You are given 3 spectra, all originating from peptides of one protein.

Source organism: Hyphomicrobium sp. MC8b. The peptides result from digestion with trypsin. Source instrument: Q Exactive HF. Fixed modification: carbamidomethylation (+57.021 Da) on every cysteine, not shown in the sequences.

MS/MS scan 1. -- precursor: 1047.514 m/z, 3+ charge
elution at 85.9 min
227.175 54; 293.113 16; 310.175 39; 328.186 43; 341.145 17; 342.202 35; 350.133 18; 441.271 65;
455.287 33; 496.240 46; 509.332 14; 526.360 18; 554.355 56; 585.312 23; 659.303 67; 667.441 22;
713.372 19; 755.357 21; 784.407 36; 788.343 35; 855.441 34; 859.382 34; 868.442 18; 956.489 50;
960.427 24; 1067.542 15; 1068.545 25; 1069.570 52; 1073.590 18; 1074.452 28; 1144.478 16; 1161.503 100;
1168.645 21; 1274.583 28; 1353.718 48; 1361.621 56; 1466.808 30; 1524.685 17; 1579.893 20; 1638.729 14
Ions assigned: y2+ +YK 310.175, y4+ +GE 496.240, y5+ +Y 659.303, y6+ +E 788.343, y7+ +A 859.382, y8+ +T 960.427, y10+ +SN 1161.503, y11+ +I 1274.583, y12+ +S 1361.621, y13+ +Y 1524.685, y14+ +N 1638.729, b2+ +LI 227.175, b4+ +VD 441.271, b5+ +L 554.355, b6+ +I 667.441, b10+ 1073.590, y10-NH3+ 1144.478, a5+ 526.360, YE internal 293.113, IVD internal 328.186, DLI internal 342.202, YEG internal 350.133
Top hit: LIVDLIYEGGIANMNYSISNTAEYGEYK 99%

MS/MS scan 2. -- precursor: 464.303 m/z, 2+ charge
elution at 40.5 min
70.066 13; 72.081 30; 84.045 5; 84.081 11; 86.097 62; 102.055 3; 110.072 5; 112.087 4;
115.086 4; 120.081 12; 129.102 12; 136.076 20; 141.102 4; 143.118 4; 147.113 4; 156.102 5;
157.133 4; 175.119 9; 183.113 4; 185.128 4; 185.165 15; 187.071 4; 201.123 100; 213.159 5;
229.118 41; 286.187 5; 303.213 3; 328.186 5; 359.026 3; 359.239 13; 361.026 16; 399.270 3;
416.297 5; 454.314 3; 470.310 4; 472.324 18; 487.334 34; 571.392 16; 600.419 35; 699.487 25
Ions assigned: y1+ +K 147.113, y2+ +R 303.213, y3+ +L 416.297, y4+ +A 487.334, y5+ +I 600.419, y6+ +V 699.487, b2+ +DI 229.118, b3+ +V 328.186, y1-H2O+ 129.102, y2-NH3+ 286.187, y3-NH3+ 399.270, y4-NH3+ 470.310, a2+ 201.123, IA-CO internal 157.133, IA internal 185.128, IV-CO internal 185.165, IV internal 213.159, IALR internal 454.314, immonium V 72.081, immonium K-NH3 84.081, immonium L/I 86.097, immonium R-NH3 112.087
Top hit: DIVIALRK 99%

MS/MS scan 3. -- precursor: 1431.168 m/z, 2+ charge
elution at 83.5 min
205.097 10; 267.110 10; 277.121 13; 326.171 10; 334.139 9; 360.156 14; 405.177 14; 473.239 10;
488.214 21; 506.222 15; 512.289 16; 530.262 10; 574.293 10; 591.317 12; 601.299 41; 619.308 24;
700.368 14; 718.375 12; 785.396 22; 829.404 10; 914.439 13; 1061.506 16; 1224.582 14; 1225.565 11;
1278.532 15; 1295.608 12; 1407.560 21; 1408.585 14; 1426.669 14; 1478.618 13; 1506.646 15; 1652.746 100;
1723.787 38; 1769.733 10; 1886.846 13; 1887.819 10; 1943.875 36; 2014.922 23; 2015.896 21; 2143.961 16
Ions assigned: y4+ 512.289, y6+ +CL 785.396, y7+ +E 914.439, y8+ +F 1061.506, y9+ +Y 1224.582, y10+ +A 1295.608, y11+ +M 1426.669, y13+ +PE 1652.746, y14+ +A 1723.787, y15+ +Y 1886.846, y16+ +G 1943.875, y17+ +A 2014.922, y18+ +E 2143.961, b4+ 405.177, b5+ +T 506.222, b6+ +L 619.308, b7+ +V 718.375, b5-H2O+ 488.214, b6-H2O+ 601.299, b7-H2O+ 700.368, b8-H2O+ 829.404, a6+ 591.317, GF internal 205.097, HE internal 267.110, FE internal 277.121, GFE internal 334.139
Top hit: AGFETLVEAGYAPEMAYFECLHEVK 99%

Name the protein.
Ketol-acid reductoisomerase (NADP(+)) (ilvC, A0A1I7N3V1, Hyphomicrobium facile).

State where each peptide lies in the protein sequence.
DIVIALRK (42-49), AGFETLVEAGYAPEMAYFECLHEVK (209-233), LIVDLIYEGGIANMNYSISNTAEYGEYK (234-261).

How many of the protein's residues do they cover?
18% of the protein: 61 of 339 residues.